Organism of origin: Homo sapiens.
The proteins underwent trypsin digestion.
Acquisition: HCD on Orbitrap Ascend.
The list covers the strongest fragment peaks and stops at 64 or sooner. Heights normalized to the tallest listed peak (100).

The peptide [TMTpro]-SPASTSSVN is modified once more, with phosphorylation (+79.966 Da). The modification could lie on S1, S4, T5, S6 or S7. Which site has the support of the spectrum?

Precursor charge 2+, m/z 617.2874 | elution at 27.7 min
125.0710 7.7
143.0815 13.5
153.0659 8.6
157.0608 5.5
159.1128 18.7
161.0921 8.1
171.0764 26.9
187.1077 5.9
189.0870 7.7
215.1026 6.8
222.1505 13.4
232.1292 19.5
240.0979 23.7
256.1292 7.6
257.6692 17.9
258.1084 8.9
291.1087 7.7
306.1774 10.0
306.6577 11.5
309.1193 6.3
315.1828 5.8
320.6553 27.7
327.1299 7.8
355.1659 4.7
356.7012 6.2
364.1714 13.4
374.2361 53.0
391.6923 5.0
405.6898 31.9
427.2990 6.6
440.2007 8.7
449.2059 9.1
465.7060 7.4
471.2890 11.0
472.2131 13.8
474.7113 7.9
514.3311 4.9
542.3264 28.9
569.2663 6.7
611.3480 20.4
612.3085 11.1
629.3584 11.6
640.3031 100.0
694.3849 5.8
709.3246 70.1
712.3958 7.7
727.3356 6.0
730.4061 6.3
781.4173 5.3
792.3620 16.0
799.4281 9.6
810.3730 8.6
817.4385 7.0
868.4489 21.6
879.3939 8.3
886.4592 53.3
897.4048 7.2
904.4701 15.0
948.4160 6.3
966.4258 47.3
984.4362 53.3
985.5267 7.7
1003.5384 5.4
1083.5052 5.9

Localization to S1 is in line with b1 at 472.2131, b2 at 569.2663 and b3 at 640.3031; localization to S4 is not. On the basis of b1 at 472.2131, b2 at 569.2663 and b3 at 640.3031, the site that fits is S1, not T5. b1 at 472.2131, b2 at 569.2663 and b3 at 640.3031 can be matched with the modification on S1, but not with it on S6. So it is S1: [TMTpro]-S[Phospho]PASTSSVN.

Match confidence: firm
Identified fragments: y2 (232.1292) | b1 (472.2131) | b2 (569.2663) | b3 (640.3031) | b4 (727.3356) | y2-NH3 (215.1026) | b2-H3PO4 (471.2890) | b3-H3PO4 (542.3264) | b4-H3PO4 (629.3584) | b4-H2O (709.3246) | b5-H3PO4 (730.4061) | b5-H2O (810.3730) | b6-H3PO4 (817.4385) | b6-H2O (897.4048) | b7-H3PO4 (904.4701) | b7-H2O (984.4362) | b8-H3PO4 (1003.5384) | b8-H2O (1083.5052) | a3 (612.3085) | internal PAS (256.1292)